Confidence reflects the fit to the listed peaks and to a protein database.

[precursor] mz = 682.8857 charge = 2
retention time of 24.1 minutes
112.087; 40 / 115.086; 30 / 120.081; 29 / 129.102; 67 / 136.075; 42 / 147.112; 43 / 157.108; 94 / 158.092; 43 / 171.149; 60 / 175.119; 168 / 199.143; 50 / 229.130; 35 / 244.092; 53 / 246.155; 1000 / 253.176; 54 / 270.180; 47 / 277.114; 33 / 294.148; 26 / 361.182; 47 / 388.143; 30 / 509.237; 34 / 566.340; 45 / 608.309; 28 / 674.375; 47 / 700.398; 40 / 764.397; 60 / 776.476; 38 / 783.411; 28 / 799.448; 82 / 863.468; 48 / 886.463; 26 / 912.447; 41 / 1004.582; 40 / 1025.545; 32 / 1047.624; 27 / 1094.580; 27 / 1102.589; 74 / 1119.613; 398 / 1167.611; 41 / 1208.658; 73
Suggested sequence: RPNVVPIVEDAR
Confidence: very strong, 99%
PTMs: none; Elemental formula: C59H101N19O18; Precursor error: -0.3 ppm; Measured neutral mass: 1363.757 Da; Order not fixed by the main ion series: P2-V5, P6-I7, V8-E9
Annotated peaks:
m/z 112.087: Imm-R-NH3
m/z 157.108: y1-H2O
m/z 158.092: y1-NH3
m/z 171.149: internal-VV-CO
m/z 175.119: y1
m/z 199.143: internal-VV
m/z 229.130: y2-NH3
m/z 246.155: y2
m/z 361.182: y3
m/z 566.340: b5
m/z 674.375: p-NH3++
m/z 776.476: b7
m/z 1004.582: b9
m/z 1094.580: y10-NH3
m/z 1102.589: b10-NH3
m/z 1119.613: b10
m/z 1208.658: y11

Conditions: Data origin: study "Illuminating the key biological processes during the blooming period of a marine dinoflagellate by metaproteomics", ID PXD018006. Organism: Prorocentrum donghaiense. Digestion protease: trypsin. Data were collected with HCD fragmentation on Q Exactive HF.